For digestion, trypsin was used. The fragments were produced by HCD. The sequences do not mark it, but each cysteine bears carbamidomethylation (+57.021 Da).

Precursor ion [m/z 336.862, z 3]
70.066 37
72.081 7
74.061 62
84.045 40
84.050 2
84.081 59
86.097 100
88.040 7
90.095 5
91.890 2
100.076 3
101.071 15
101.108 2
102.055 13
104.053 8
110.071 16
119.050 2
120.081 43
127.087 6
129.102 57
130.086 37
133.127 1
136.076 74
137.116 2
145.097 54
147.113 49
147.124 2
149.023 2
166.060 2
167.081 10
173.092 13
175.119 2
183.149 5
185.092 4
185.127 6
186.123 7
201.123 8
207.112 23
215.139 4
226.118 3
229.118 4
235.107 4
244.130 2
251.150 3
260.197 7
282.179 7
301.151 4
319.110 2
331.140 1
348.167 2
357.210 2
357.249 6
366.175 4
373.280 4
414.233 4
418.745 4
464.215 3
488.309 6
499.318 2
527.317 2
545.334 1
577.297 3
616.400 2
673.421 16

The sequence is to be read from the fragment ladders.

Precursor (3+) at m/z 336.862: neutral mass 1007.564 Da.

y-ion series, C-terminus onward, starting at 19.018 (water plus a proton):
y1 147.113: +128.095 = K
y2 260.197: +113.084 = L/I
y3 373.280: +113.083 = L/I
y4 488.309: +115.029 = D
y5 616.400: +128.091 = K
y6 673.421: +57.021 = G
Delta mass, final y ion to intact peptide (MH+): 335.15 = a gap, not read here

Together the steps give <335.15>GKDLLK, with each open stretch written as its mass. Mass does not tell L from I, so L stands for either.

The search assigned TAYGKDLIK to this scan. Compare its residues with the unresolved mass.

Gap 335.15 -> TAY (335.148)
The whole peptide comes to 1007.565 Da, against 1007.564 measured.

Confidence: 0.99
Peak assignments:
74.061	y1²⁺
84.081	K-NH3 immonium
86.097	L/I immonium
88.040	D immonium
101.108	K immonium
129.102	y1-H2O
130.086	y1-NH3
136.076	Y immonium
145.097	a2
147.113	y1
173.092	b2
186.123	int. GK
201.123	int. DL-CO
207.112	int. AY-CO
229.118	int. DL
235.107	int. AY
244.130	int. KD
260.197	y2
301.151	int. GKD
357.210	int. KDL
373.280	y3
414.233	int. GKDL
418.745	y7²⁺
464.215	int. YGKD
488.309	y4
616.400	y5
673.421	y6